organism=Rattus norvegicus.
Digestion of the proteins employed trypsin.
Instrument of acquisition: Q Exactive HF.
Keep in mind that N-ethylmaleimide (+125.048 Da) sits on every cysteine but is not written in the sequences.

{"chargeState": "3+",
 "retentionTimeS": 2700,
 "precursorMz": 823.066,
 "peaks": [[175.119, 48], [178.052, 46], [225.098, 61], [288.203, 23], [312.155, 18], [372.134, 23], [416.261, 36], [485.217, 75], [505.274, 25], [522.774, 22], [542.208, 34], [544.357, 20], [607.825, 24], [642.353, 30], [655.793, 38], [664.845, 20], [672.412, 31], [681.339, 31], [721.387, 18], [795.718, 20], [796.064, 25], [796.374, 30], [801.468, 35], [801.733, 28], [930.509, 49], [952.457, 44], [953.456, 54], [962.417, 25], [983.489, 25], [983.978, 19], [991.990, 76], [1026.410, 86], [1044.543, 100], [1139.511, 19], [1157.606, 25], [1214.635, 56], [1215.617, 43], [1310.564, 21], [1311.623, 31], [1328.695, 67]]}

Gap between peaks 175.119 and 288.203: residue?
Gap of 113.084 observed, consistent with residue mass 113.084 for leucine or isoleucine (L/I).

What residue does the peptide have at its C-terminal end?
Arginine, symbol R.

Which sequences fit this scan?
HSM[+15.9949]LPVDDDINGLNEEQKQLR (very strong, 99%)

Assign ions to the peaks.
- y1, 175.119
- b2, 225.098
- y2, 288.203
- internal-PVD, 312.155
- b3, 372.134
- y3, 416.261
- b4, 485.217
- y8++, 522.774
- internal-PVDDD, 542.208
- y4, 544.357
- y10++, 607.825
- b12++, 655.793
- y11++, 664.845
- y5, 672.412
- b6, 681.339
- y12++, 721.387
- b7, 796.374
- y6, 801.468
- precursor-CH4SO+++, 801.733
- y7, 930.509
- b17++, 962.417
- y17-NH3++, 983.489
- y17++, 991.990
- b9, 1026.410
- y8, 1044.543
- b10, 1139.511
- y9, 1157.606
- y10, 1214.635
- b12, 1310.564
- y11, 1328.695